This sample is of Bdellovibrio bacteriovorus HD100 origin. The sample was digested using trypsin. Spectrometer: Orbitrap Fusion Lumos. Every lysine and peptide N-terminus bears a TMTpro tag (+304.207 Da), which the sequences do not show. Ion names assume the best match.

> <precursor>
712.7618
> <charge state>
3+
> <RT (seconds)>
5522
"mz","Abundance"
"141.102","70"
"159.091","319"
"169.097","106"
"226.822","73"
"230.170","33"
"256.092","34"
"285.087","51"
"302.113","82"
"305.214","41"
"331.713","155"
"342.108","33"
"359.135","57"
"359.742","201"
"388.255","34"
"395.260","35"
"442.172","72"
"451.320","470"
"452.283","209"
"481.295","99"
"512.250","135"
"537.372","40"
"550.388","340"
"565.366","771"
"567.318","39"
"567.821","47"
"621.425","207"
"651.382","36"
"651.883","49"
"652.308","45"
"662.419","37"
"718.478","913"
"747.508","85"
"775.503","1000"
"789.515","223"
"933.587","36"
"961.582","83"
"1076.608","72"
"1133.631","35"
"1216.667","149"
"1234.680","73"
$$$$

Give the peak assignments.
- y1, 451.320
- y2, 550.388
- y3, 621.425
- y4, 718.478
- y4^2, 359.742
- y5, 789.515
- y5^2, 395.260
- b1, 452.283
- b2, 565.366
- b3, 662.419
- b4, 775.503
- b5, 961.582
- b6, 1076.608
- b7, 1133.631
- b8, 1234.680
- b8-18, 1216.667
- a2, 537.372
- a4, 747.508
- a5, 933.587
- int. AP-28, 141.102
- int. AP, 169.097
- int. WD, 302.113
- int. WDG, 359.135
- int. PLWD, 512.250
- W immonium, 159.091
- cleaved tag, 305.214

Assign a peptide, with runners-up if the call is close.
FLPLWDGTIAPAVK
Confidence: 99%
Lower-ranked matches: none in contention

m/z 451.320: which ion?
The ion y1 accounts for m/z 451.320: the last residue (K), charge 1+.